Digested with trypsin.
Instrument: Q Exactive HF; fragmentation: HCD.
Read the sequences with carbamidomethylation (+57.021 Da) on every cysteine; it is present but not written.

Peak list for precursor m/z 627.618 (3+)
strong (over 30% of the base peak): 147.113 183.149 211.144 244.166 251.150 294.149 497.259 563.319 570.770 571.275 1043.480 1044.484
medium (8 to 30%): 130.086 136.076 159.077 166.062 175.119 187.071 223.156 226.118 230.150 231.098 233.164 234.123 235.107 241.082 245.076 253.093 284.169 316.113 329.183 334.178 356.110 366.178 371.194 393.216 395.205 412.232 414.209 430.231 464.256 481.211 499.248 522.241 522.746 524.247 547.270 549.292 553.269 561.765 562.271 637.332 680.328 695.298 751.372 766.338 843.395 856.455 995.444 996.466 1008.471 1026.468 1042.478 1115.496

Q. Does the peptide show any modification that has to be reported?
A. None to report.

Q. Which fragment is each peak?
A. 147.113 (y1 +K), 284.169 (y2 +H), 412.232 (y4 +GA), 549.292 (y5 +H), 680.328 (y6 +M), 843.395 (y7 +Y), 1044.484 (y9 +SN), 522.746 (y9++), 1115.496 (y10 +A), 251.150 (b2 +LH), 366.178 (b3 +D), 695.298 (b6 +AEE), 766.338 (b7 +A), 130.086 (y1-NH3), 395.205 (y4-NH3), 1026.468 (y9-H2O), 223.156 (a2), 316.113 (DAE internal), 136.076 (immonium Y)

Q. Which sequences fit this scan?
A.
1) LHDAEEAASNYMHGAHK (confidence 0.99)

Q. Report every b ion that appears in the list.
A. b2, b3, b6 and b7.

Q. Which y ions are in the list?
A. y1, y2, y4, y5, y6, y7, y9 and y10.